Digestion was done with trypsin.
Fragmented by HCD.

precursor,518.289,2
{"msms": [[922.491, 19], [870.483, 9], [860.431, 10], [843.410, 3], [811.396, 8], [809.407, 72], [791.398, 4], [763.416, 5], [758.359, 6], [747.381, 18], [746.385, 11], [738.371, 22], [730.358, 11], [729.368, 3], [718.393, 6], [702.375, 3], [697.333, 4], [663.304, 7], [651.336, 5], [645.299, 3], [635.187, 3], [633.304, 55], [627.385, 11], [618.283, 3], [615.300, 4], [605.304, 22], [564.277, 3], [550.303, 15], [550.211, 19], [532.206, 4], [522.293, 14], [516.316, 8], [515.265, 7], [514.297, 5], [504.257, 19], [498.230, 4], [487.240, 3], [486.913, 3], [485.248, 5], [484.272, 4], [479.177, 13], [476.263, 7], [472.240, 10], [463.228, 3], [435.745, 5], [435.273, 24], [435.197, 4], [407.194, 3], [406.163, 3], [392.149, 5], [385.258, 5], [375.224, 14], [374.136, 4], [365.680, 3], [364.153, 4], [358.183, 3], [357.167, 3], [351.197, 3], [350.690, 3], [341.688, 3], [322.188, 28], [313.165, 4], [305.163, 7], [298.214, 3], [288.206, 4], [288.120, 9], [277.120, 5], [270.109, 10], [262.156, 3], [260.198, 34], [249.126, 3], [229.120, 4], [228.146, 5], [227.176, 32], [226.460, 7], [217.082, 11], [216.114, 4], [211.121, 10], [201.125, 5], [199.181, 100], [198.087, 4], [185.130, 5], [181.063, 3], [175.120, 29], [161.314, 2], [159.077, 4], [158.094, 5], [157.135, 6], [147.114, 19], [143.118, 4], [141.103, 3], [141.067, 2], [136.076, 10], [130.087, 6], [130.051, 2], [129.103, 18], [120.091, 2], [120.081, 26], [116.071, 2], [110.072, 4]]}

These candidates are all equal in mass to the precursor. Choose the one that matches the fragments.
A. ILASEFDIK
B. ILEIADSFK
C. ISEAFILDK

A: ILASEFDIK.

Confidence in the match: very strong
Fragment ions: 147.114 = y1 +K, 260.198 = y2 +I, 375.224 = y3 +D, 522.293 = y4 +F, 651.336 = y5 +E, 738.371 = y6 +S, 809.407 = y7 +A, 922.491 = y8 +L, 227.176 = b2 +IL, 298.214 = b3 +A, 129.103 = y1-18, 130.087 = y1-17, 791.398 = y7-18, 199.181 = a2, 270.109 = int(ASE-18), 288.120 = int(ASE), 364.153 = int(SEF), 374.136 = int(EFD-18), 392.149 = int(EFD), 479.177 = int(SEFD), 120.081 = immonium F